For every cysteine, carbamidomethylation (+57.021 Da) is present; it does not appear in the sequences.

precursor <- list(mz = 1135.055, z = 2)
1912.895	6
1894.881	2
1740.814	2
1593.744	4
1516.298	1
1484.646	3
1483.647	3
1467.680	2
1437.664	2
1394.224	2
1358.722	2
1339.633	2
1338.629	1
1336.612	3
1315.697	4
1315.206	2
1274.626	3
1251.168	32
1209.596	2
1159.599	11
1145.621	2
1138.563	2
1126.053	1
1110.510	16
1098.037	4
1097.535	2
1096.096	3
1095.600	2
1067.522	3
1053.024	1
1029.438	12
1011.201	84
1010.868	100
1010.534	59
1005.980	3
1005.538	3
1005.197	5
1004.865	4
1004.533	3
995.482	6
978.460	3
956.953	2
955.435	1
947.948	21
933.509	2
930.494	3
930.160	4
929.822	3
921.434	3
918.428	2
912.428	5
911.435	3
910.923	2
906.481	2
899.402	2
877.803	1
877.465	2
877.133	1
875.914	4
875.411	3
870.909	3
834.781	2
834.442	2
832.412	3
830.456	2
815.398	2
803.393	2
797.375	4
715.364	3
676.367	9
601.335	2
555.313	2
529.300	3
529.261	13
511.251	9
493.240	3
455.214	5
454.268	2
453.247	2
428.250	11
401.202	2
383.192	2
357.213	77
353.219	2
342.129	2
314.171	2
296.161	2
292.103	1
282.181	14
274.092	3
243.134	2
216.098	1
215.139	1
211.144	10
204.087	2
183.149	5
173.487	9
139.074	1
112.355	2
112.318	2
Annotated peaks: 357.21 (y4), 428.25 (y5), 529.30 (y6), 676.37 (y7), 933.51 (y10), 1159.60 (y12), 1274.63 (y13), 555.31 (b5), 995.48 (b9), 1110.51 (b10), 1336.61 (b12), 1437.66 (b13), 1593.74 (b15), 1740.81 (b16), 1912.90 (b18), 815.40 (b8-NH3), 978.46 (b9-NH3), 1894.88 (b18-H2O), 1126.05 (parent-H2O^2+), 282.18 (int APL), 342.13 (int DPE), 353.22 (int APLA)
Peptide candidates:
* VLLNDGGYYDPETGVFTAPLAG | probable
Modified residues: none; Molecular formula: C104H153N23O34; Monoisotopic mass: 2268.0950 Da; Backbone bonds with an ion: 9 of 21; From protein: EMILIN-1 (EMILIN1, Q9Y6C2); Protein positions: 892-913; Protein's organism: Homo sapiens; Precursor neutral mass: 2268.095 Da

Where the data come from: The sample material stems from Homo sapiens. The sample: strain: SH-SY5Y; material: conditioned culture medium (secretome); genotype: wild type; medium: serum-free RPMI. Digestion enzyme: trypsin. Acquisition: HCD on Orbitrap Fusion.